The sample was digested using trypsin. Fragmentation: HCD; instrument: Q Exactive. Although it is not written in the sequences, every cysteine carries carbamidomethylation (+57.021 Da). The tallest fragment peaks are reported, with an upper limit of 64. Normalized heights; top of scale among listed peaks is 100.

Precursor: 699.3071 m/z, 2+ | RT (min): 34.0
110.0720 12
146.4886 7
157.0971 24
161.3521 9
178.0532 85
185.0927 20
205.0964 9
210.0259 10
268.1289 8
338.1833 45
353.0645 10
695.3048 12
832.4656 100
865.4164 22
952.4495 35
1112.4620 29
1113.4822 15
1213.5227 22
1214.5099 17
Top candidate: SPTCSGLNAGDYR
Est. probability: 99%
Alternative assignments: none
Formula: C56H88N18O22S; Monoisotopic mass: 1396.6041 Da; Explained intensity: 44%; Cleavages seen: 6 of 12; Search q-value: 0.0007; Observed mass: 1396.600 Da
Annotation:
338.1833  y2
695.3048  y6
865.4164  y8
952.4495  y9
1112.4620  y10
1213.5227  y11
185.0927  b2
268.1289  b3-H2O
157.0971  a2